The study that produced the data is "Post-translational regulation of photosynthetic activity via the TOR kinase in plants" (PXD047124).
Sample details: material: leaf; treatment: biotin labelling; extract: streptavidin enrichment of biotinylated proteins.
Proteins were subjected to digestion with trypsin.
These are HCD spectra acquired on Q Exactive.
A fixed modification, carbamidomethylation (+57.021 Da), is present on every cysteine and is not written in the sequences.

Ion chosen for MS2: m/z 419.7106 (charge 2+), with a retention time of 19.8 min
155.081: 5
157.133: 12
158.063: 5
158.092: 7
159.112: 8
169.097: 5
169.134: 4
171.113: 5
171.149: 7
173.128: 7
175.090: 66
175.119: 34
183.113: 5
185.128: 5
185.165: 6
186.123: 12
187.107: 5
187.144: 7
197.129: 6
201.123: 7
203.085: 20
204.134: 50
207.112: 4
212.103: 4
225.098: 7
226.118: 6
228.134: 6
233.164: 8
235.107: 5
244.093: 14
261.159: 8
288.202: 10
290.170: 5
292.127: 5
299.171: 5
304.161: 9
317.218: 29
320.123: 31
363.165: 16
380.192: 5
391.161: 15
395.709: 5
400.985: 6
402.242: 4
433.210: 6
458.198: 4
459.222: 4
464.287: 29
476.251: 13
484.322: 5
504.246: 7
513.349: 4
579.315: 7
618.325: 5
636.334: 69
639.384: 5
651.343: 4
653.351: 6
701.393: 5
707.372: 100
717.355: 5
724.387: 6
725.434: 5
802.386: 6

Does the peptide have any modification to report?
None to report.

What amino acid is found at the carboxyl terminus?
Lysine (K)

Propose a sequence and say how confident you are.
1. MAGDFLGK [confident, 99%]

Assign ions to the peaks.
171.113 (int(LG)) | 175.090 (a2) | 186.123 (y2-18) | 187.107 (y2-17) | 203.085 (b2) | 204.134 (y2) | 233.164 (int(FL-28)) | 244.093 (int(AGD)) | 261.159 (int(FL)) | 317.218 (y3) | 320.123 (int(GDF)) | 391.161 (int(AGDF)) | 433.210 (int(GDFL)) | 464.287 (y4) | 579.315 (y5) | 618.325 (y6-18) | 636.334 (y6) | 707.372 (y7)

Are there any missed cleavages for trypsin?
No missed cleavages.

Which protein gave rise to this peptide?
Skin secretory protein xP2 (LOC104231816, A0A1U7X8B6, Nicotiana sylvestris), residues 225 to 232.